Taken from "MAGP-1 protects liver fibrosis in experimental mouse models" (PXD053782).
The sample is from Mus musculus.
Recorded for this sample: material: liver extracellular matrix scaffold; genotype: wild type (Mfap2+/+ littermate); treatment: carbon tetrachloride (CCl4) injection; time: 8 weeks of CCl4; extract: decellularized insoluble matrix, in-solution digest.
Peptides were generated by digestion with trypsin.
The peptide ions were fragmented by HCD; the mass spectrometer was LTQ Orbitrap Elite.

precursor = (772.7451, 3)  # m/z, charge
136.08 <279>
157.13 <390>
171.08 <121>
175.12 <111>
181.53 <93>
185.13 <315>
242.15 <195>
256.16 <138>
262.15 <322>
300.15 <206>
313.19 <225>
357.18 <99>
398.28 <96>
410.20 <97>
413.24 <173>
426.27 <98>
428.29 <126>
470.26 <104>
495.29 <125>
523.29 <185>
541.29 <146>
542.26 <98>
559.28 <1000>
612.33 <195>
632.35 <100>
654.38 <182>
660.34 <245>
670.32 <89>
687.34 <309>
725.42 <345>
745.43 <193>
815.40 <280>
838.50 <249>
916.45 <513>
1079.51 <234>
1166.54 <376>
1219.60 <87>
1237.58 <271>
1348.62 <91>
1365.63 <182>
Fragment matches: 175.12: y1; 262.15: y2; 559.28: y5; 687.34: y6; 815.40: y7; 916.45: y8; 1079.51: y9; 1166.54: y10; 1237.58: y11; 1365.63: y12; 185.13: b2; 256.16: b3; 313.19: b4; 426.27: b5; 541.29: b6; 612.33: b7; 725.42: b8; 838.50: b9; 542.26: y5-17; 670.32: y6-17; 523.29: b6-18; 157.13: a2; 398.28: a5; 242.15: internal IQ; 300.15: internal IDA; 357.18: internal AGID; 413.24: internal IDAL; 136.08: imm(Y)
Possible peptides:
- ALAGIDALLIQASYTQQPAESR 99%
Modified residues: none; Elemental formula: C101H166N28O34; Calculated monoisotopic mass: 2315.2121 Da; Matched intensity: 82%; Backbone bonds with an ion: 18 of 21; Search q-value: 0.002; Protein: Basement membrane-specific heparan sulfate proteoglycan core protein (Hspg2, Q05793); Species: Mus musculus; Observed mass: 2315.213 Da; Termini: one end was not made by the enzyme